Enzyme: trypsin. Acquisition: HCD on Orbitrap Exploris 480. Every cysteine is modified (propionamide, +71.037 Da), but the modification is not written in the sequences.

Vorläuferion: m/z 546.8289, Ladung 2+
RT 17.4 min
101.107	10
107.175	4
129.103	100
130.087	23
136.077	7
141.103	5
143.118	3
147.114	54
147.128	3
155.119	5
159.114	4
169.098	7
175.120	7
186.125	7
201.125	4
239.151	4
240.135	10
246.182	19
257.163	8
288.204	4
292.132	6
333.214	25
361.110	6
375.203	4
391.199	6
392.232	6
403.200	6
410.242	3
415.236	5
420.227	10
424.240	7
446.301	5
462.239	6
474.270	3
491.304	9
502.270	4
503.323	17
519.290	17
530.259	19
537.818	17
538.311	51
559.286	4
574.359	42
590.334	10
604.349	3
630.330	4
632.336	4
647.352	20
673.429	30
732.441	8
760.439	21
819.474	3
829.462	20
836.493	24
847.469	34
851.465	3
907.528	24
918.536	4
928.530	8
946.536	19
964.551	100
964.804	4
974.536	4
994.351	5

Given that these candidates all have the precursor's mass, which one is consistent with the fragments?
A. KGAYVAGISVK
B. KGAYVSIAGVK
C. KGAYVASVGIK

A, KGAYVAGISVK. Totals of matched b and y ions: 20 for A, 14 for B and 13 for C.

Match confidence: confident
Peak labels: y1 147.114, y2 246.182, y3 333.214, y4 446.301, y5 503.323, y6 574.359, y7 673.429, y8 836.493, y9 907.528, y10 964.551, b2 186.125, b3 257.163, b4 420.227, b5 519.290, b6 590.334, b7 647.352, b8 760.439, b9 847.469, b9++ 424.240, b10 946.536, y1-H2O 129.103, y1-NH3 130.087, y8-NH3 819.474, y10-NH3++ 474.270, b2-NH3 169.098, b3-H2O 239.151, b3-NH3 240.135, b4-NH3 403.200, b5-NH3 502.270, b7-NH3 630.330, b9-H2O 829.462, b9-H2O++ 415.236, b10-H2O 928.530, a1 101.107, a4 392.232, a8 732.441, precursor-H2O++ 537.818, precursor-NH3++ 538.311, internal IS 201.125, internal GAY 292.132, internal GAYV 391.199, Imm-Y 136.077